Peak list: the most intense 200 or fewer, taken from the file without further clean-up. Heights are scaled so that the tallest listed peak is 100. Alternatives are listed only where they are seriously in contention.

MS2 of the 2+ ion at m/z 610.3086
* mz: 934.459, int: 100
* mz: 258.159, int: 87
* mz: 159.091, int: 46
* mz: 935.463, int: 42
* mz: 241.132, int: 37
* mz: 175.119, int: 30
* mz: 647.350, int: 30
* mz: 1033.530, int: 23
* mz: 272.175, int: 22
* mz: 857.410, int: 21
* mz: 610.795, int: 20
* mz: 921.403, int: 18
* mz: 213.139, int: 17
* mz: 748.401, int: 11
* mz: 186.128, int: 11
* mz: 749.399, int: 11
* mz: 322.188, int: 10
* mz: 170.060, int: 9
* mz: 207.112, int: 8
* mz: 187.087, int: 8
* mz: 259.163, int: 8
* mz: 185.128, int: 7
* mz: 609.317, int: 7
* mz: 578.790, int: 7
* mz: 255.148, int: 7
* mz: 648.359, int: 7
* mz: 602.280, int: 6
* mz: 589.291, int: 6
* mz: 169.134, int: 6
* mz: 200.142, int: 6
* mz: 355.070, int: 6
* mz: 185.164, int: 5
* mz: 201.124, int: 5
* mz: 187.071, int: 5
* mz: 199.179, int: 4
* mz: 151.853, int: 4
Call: WVGETPVEFR
Posterior probability: 99%
PTMs: none
Formula: C57H82N14O16
Calculated mass: 1218.6033 Da
Matched intensity: 62%
Source protein: Probable transcriptional regulator (PA4787, Q9HV21)
Location: 316-325
Precursor neutral mass: 1218.603 Da
Order not fixed by the main ion series: G3-E4, P6-E8
Peaks accounted for: W immonium = 159.091; y1 = 175.119; internal GE = 187.071; a2 = 258.159; a2 isotope = 259.163; y2 = 322.188; y5 = 647.350; y5 isotope = 648.359; y6 = 748.401; y6 isotope = 749.399; y8 = 934.459; y8 isotope = 935.463; y9 = 1033.530

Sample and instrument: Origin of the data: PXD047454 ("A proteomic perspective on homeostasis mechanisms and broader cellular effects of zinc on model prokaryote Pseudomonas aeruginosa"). The biological material was derived from Pseudomonas aeruginosa PAO1. Conditions of this sample: material: cells; medium: M9 minimal medium; time: 16 h (mid-log phase). Protein cleavage by trypsin. The experiment used Q Exactive as its mass spectrometer.